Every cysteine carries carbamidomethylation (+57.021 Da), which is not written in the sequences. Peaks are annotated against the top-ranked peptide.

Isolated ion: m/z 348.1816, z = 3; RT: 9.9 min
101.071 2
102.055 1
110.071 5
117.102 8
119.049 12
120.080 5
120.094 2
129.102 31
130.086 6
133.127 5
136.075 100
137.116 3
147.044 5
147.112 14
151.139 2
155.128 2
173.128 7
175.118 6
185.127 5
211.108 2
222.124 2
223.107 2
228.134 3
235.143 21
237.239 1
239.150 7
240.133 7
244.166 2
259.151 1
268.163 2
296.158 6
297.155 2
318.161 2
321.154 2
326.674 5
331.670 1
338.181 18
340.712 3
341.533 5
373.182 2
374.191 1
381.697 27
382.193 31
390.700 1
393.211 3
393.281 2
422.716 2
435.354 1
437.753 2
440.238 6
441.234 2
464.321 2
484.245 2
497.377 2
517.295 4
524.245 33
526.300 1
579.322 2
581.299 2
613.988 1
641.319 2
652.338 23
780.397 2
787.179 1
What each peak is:
y1 +R 175.118
y2 +Y 338.181
y4 +GE 524.245
y5 +K 652.338
y5++ 326.674
y6 +Q 780.397
y6++ 390.700
y7++ +V 440.238
y2-NH3 321.154
y5-NH3++ 318.161
y6-H2O++ 381.697
y6-NH3++ 382.193
b3-H2O 373.182
a2 235.143
internal-VQ 228.134
immonium Q 101.071
immonium E 102.055
immonium Y 136.075
Top candidate: YVQKGEYR [almost certain, 99%]
Modifications: none; Molecular formula: C47H71N13O14; Precursor error: -1.3 ppm; Share of listed intensity explained: 61%; Backbone bonds with an ion: 6 of 7; Protein: CD44 antigen (CD44, P16070); Species: Homo sapiens; Order taken from the database: G5-E6

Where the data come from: The sample analysed here came from Homo sapiens. Experimental condition: extract: whole proteome; method: triplex SILAC (light/medium/heavy), basic reversed-phase fractionation, Q Exactive; silac mix: light lenalidomide 1 uM, medium lenalidomide 10 uM, heavy DMSO; fraction: 12. Digestion: trypsin. Fragmentation used: HCD.